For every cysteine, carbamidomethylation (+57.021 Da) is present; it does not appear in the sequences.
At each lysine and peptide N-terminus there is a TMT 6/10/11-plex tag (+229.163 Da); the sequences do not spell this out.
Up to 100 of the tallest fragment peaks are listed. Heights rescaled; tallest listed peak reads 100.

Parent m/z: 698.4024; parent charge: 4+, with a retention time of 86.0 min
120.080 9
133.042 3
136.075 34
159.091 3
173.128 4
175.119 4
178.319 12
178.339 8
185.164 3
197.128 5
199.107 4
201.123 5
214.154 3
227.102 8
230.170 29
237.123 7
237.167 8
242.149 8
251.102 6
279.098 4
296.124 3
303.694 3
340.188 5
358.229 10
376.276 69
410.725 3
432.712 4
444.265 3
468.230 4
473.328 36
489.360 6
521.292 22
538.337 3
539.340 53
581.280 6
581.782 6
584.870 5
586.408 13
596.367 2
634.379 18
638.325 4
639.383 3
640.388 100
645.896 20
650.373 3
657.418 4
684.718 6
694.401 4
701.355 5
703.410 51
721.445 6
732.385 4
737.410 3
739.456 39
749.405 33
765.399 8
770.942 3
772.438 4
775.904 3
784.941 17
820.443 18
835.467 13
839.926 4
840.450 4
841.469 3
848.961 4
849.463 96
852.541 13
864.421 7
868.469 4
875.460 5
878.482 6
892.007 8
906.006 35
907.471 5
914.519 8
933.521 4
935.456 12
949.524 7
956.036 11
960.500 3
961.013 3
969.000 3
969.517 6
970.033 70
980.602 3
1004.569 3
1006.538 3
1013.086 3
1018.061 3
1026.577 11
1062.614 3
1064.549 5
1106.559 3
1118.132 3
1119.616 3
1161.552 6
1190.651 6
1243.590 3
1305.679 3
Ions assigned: 376.28 (y1), 539.34 (y2), 640.39 (y3), 739.46 (y4), 852.54 (y5), 980.60 (y6), 358.23 (b1), 521.29 (b2), 634.38 (b3), 749.41 (b4), 820.44 (b5), 933.52 (b6), 645.90 (b7^2), 703.41 (b8^2), 784.94 (b9^2), 849.46 (b10^2), 906.01 (b11^2), 970.03 (b12^2), 1026.58 (b13^2), 721.45 (y4-H2O), 538.34 (y7-H2O^2), 1013.09 (y13-NH3^2), 732.39 (b4-NH3), 694.40 (b8-H2O^2), 840.45 (b10-H2O^2), 1018.06 (b13-NH3^2), 1118.13 (b15-NH3^2), 173.13 (int. VT-CO), 201.12 (int. VT), 214.15 (int. LQ-CO), 242.15 (int. LQ), 251.10 (int. DY-CO), 279.10 (int. DY), 657.42 (int. N(deam)AIK), 765.40 (int. KDYE), 136.08 (imm Y), 230.17 (tag ion)
Best hit: QYIN(deam)AIKDYELQLVTYK, 99%
PTMs: deamidation on N4
Elemental formula: C122[13C]12H211N24[15N]3O36
Matched intensity: 70%
Source protein: Plectin (PLEC, Q15149)
Precursor neutral mass: 2789.580 Da

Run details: In terms of species, the sample is from Homo sapiens. Digested with trypsin. Spectra from Orbitrap Fusion Lumos, fragmentation method HCD.